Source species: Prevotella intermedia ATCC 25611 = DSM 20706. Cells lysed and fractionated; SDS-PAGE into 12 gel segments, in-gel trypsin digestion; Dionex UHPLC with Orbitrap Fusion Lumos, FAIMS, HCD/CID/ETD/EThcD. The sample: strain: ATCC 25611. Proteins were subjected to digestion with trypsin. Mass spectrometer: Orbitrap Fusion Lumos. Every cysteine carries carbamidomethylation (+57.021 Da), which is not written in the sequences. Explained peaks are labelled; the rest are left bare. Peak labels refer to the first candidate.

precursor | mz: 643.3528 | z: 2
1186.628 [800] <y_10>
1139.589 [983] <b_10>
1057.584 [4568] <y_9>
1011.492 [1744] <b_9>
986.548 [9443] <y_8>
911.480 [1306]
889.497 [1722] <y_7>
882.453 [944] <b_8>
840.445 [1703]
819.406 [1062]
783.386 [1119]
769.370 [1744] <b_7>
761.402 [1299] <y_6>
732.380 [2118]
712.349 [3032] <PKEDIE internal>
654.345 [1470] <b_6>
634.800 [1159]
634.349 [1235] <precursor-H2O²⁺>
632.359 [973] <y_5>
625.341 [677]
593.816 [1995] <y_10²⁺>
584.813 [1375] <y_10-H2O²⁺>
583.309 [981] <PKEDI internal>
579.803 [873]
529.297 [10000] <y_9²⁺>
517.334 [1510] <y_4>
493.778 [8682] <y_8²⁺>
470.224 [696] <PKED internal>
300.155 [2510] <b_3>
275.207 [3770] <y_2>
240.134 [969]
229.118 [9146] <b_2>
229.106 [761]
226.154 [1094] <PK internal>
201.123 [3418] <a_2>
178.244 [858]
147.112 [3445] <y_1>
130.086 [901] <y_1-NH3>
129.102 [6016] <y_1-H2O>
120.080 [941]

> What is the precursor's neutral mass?
1284.691 Da, calculated as (m/z − 1.00728) × 2.

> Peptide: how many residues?
Peptide length = 11 residues.

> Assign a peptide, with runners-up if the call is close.
VEAPKEDIEKK, near certain, 99%

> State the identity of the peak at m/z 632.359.
At m/z 632.359: y_5, corresponding to the last 5 residues (DIEKK), charge 1+.

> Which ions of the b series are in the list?
b2, b3, b6, b7, b8, b9 and b10.

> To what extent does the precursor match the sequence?
m/z (calc) = 643.3535; error = -1.2 ppm.